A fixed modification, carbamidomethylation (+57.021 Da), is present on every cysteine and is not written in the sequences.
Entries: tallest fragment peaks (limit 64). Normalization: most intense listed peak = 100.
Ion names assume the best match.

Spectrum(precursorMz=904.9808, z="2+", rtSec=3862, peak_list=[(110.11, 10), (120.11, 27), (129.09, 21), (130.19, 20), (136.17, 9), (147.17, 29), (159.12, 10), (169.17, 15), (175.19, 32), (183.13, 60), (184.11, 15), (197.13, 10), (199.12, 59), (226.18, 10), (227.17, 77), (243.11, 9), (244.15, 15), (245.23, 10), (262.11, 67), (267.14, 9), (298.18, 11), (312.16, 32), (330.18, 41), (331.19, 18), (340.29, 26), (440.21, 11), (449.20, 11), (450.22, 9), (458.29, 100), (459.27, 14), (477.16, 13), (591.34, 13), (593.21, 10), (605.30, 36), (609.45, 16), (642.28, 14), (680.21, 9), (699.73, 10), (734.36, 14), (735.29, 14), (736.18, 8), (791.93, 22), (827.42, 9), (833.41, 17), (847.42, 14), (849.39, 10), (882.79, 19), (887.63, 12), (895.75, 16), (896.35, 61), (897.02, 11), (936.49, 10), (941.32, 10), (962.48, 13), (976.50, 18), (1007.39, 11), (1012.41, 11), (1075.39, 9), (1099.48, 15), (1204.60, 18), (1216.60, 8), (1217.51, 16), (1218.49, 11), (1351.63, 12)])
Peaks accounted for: 147.17 = y_1+; 262.11 = y_2+; 458.29 = y_4+; 605.30 = y_5+; 734.36 = y_6+; 833.41 = y_7+; 962.48 = y_8+; 1099.48 = y_9+; 699.73 = y_12++; 791.93 = y_14++; 227.17 = b_2+; 340.29 = b_3+; 847.42 = b_8+; 976.50 = b_9+; 1204.60 = b_11+; 1351.63 = b_12+; 129.09 = y_1-H2O+; 244.15 = y_2-H2O+; 440.21 = y_4-H2O+; 199.12 = a_2+; 312.16 = a_3+; 896.35 = p-H2O++; 110.11 = H immonium; 120.11 = F immonium; 459.27 = y_4+ 13C
Peptide: LLLANGQHEVEFPVDK
ID confidence: confident, 99%
Precursor mass error: +0.1 ppm; Share of listed intensity explained: 57%; Cleavages seen: 11 of 15; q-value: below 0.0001; Stretches of unproven order: N5-Q7, P13-V14

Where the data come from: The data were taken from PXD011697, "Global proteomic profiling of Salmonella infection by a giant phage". The sample material stems from Salmonella phage SPN3US. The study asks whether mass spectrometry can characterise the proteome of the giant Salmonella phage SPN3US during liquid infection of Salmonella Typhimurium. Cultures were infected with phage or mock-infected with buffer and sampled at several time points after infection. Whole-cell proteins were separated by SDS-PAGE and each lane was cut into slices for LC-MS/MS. Experimental condition: material: cells; medium: M9CA medium with glucose. Protease: trypsin. Mass spectrometer used: Orbitrap Fusion Lumos. MS2 resolution: low (0.5 m/z tolerance).